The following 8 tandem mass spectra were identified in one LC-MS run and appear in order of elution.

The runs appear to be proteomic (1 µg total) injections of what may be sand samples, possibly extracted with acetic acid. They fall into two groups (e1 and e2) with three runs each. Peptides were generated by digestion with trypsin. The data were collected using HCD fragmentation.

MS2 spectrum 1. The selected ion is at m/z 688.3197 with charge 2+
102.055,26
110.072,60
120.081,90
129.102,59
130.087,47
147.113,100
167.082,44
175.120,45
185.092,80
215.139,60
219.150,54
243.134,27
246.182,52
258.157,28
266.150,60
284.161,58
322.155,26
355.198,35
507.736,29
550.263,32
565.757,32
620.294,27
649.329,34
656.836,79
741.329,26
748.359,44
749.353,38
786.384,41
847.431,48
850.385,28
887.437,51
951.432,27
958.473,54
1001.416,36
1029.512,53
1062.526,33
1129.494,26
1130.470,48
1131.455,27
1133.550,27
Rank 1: FVDHQNMEEVK
Est. probability: 99%
Also possible: -
Labelled peaks:
* 147.113 = y(1)+
* 120.081 = imm. F
* 110.072 = imm. H
* 129.102 = y(1)-H2O+
* 219.150 = a(2)+
* 246.182 = y(2)+
* 1130.470 = b(9)+
* 130.087 = y(1)-NH3+
* 749.353 = y(6)+
* 1001.416 = b(8)+
* 507.736 = y(8)++
* 102.055 = imm. E
* 741.329 = b(6)+
* 1129.494 = y(9)+

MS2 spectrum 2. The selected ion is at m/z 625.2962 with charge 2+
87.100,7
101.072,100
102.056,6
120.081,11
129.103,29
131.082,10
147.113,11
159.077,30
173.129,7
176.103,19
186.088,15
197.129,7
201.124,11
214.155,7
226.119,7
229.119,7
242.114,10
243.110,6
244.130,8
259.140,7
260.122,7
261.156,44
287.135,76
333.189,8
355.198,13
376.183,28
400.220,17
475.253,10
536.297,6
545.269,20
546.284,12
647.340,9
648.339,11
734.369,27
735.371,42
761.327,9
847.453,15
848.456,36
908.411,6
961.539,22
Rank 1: QNVFTDPDTGR
Est. probability: 98%
Also possible: -
Labelled peaks:
* 101.072 = a(1)+
* 545.269 = y(5)+
* 120.081 = imm. F
* 333.189 = y(3)+
* 908.411 = y(8)+
* 243.110 = b(2)+
Likely interfering peptide: TGQLLSTAVDNK [z=2] - y(1)+ 147.113, b(2)+ 159.077, y(2)+ 261.156, b(3)+ 287.135, y(3)+ 376.183, b(4)+ 400.220, y(4)+ 475.253, y(6)+ 647.340, y(7)+ 734.369, y(8)+ 847.453

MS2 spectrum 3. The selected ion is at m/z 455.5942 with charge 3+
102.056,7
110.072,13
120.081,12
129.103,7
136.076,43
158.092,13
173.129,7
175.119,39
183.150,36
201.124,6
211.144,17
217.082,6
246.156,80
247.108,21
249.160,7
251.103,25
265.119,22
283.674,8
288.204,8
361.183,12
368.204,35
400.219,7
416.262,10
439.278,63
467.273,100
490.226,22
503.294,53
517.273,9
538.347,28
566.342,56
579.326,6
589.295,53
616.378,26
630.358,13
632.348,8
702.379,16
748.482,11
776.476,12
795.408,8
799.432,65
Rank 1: RPNVVPIVEDAR
Est. probability: 99%
Also possible: -
Labelled peaks:
* 467.273 = b(4)+
* 246.156 = y(2)+
* 799.432 = y(7)+
* 439.278 = a(4)+
* 566.342 = b(5)+
* 589.295 = y(5)+
* 175.119 = y(1)+
* 183.150 = PI-CO internal
* 368.204 = b(3)+
* 538.347 = a(5)+
* 490.226 = y(4)+
* 211.144 = PI internal
* 702.379 = y(6)+
* 158.092 = y(1)-NH3+
* 361.183 = y(3)+
* 776.476 = b(7)+
* 748.482 = a(7)+
* 283.674 = b(5)++
* 102.056 = imm. E
* 400.219 = y(7)++

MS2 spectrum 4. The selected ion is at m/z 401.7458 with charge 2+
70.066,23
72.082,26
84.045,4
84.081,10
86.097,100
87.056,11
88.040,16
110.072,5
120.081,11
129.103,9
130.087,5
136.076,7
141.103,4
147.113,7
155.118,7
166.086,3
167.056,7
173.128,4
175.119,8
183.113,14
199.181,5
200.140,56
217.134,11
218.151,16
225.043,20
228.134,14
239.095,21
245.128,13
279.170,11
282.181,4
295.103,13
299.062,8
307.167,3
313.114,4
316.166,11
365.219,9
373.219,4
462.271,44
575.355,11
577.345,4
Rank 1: NLIPFAK
Est. probability: 99%
Also possible: -
Labelled peaks:
* 86.097 = imm. L/I
* 200.140 = a(2)+
* 462.271 = y(4)+
* 70.066 = imm. P
* 218.151 = y(2)+
* 228.134 = b(2)+
* 245.128 = PF internal
* 120.081 = imm. F
* 87.056 = a(1)+
* 575.355 = y(5)+
* 316.166 = PFA internal
* 217.134 = PF-CO internal
* 84.081 = imm. K-NH3
* 365.219 = y(3)+
* 129.103 = y(1)-H2O+
* 147.113 = y(1)+
* 130.087 = y(1)-NH3+

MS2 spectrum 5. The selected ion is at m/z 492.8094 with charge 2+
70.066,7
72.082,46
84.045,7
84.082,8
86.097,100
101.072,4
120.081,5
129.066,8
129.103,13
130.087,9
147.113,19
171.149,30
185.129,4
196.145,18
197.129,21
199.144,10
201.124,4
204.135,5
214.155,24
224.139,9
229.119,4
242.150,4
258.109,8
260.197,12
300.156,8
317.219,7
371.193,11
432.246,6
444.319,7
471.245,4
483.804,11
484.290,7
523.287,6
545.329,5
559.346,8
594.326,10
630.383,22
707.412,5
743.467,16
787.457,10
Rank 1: QIIADALLK
Est. probability: 99%
Also possible: -
Labelled peaks:
* 86.097 = imm. L/I
* 214.155 = a(2)+
* 630.383 = y(6)+
* 147.113 = y(1)+
* 743.467 = y(7)+
* 129.103 = y(1)-H2O+
* 260.197 = y(2)+
* 483.804 = prec-H2O++
* 371.193 = IADA internal
* 594.326 = b(6)-H2O+
* 224.139 = b(2)-H2O+
* 130.087 = y(1)-NH3+
* 84.082 = imm. K-NH3
* 559.346 = y(5)+
* 258.109 = ADA internal
* 300.156 = IAD internal
* 84.045 = imm. Q-NH3
* 444.319 = y(4)+
* 484.290 = prec-NH3++
* 523.287 = b(5)-H2O+
* 707.412 = b(7)-H2O+
* 101.072 = a(1)+
* 185.129 = IA internal
* 242.150 = b(2)+
Likely interfering peptide: VVEIIDLGK [z=2] - b(2)+ 199.144, y(2)+ 204.135, y(3)+ 317.219, y(4)+ 432.246, y(5)+ 545.329, y(7)+ 787.457

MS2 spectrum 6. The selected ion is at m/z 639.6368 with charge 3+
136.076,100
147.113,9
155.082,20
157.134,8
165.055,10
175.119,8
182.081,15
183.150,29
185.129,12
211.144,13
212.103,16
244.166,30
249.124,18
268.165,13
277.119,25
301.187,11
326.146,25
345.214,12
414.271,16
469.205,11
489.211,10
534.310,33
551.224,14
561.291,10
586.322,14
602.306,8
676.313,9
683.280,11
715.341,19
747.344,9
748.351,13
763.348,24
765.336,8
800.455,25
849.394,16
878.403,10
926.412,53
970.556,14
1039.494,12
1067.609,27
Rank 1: FELPNNYIYSDTDTPK
Est. probability: 99%
Also possible: -
Labelled peaks:
* 136.076 = imm. Y
* 926.412 = y(8)+
* 244.166 = y(2)+
* 183.150 = LP-CO internal
* 326.146 = PNN internal
* 277.119 = b(2)+
* 763.348 = y(7)+
* 715.341 = b(6)+
* 249.124 = a(2)+
* 212.103 = PN internal
* 211.144 = LP internal
* 345.214 = y(3)+
* 1039.494 = y(9)+
* 489.211 = PNNY internal
* 878.403 = b(7)+
* 561.291 = y(5)+
* 147.113 = y(1)+
* 676.313 = y(6)+

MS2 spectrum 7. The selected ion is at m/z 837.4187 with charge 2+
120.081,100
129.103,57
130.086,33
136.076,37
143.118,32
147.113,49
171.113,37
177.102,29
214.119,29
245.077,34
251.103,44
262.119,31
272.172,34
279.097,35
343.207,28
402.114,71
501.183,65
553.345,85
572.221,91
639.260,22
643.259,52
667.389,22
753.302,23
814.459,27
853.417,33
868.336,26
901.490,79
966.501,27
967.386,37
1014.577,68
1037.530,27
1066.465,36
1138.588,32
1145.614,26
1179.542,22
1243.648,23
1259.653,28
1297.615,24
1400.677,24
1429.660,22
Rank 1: DYLNEVRPYFMVK
Est. probability: 90%
Also possible: -
Labelled peaks:
* 120.081 = imm. F
* 129.103 = y(1)-H2O+
* 147.113 = y(1)+
* 251.103 = a(2)+
* 136.076 = imm. Y
* 279.097 = b(2)+
* 130.086 = y(1)-NH3+
* 1297.615 = b(10)+

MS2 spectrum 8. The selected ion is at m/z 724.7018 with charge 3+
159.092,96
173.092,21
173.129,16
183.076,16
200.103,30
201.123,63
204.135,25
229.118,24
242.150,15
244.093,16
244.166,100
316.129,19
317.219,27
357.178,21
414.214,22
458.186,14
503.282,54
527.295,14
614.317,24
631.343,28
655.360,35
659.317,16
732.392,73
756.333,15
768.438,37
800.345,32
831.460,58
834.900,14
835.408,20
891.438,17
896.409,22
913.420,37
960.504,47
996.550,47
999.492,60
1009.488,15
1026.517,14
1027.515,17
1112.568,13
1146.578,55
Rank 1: AQEEVENILWEVTQGELGK
Est. probability: 99%
Also possible: -
Labelled peaks:
* 159.092 = imm. W
* 732.392 = y(7)+
* 201.123 = VT internal
* 831.460 = y(8)+
* 1146.578 = y(10)+
* 503.282 = y(5)+
* 960.504 = y(9)+
* 913.420 = b(8)+
* 800.345 = b(7)+
* 200.103 = b(2)+
* 631.343 = y(6)+
* 317.219 = y(3)+
* 204.135 = y(2)+
* 229.118 = EV internal
* 614.317 = y(6)-NH3+
* 896.409 = b(8)-NH3+
* 357.178 = ENI internal
* 316.129 = WE internal
* 1027.515 = b(9)+ isotope
* 244.093 = EN internal
* 173.129 = VT-CO internal
* 183.076 = b(2)-NH3+
* 1009.488 = b(9)-NH3+
* 1026.517 = b(9)+
* 458.186 = b(4)+